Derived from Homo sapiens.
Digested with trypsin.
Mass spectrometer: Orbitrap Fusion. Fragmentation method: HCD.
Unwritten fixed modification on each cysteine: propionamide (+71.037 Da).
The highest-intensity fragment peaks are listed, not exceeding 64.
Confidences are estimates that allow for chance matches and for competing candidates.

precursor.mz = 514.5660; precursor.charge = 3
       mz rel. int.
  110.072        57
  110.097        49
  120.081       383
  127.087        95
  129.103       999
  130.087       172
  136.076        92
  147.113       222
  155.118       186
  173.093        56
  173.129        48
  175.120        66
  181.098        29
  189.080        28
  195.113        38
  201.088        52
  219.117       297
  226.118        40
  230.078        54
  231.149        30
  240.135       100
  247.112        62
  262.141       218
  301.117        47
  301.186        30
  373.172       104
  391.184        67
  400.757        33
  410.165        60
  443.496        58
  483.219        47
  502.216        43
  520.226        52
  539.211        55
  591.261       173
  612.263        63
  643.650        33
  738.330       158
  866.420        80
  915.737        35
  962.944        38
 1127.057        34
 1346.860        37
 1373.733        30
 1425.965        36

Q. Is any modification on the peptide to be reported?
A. Yes. Modification(s): oxidation on M1.

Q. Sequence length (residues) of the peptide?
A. The peptide is 13 residues long.

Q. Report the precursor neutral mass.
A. Multiplying (m/z − 1.00728) by 3 gives a neutral mass of 1540.676 Da.

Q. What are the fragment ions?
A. {"147.113": "y1+ +K", "262.141": "y2+ +D", "391.184": "y3+ +E", "520.226": "y4+ +E", "591.261": "y5+ +A", "738.330": "y6+ +F", "866.420": "y7+ +K", "247.112": "b2+ +M(ox)V", "129.103": "y1-H2O+", "130.087": "y1-NH3+", "373.172": "y3-H2O+", "502.216": "y4-H2O+", "483.219": "b5-CH4SO+", "612.263": "b6-CH4SO+", "219.117": "a2+", "173.093": "int AE-CO", "201.088": "int AE", "230.078": "int ND", "301.117": "int NDA", "120.081": "F immonium"}

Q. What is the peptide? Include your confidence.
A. M(ox)VNDAEKFAEEDK [secure]

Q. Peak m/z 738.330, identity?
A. Identity of m/z 738.330: y6+ - the last 6 residues (FAEEDK), charge 1+.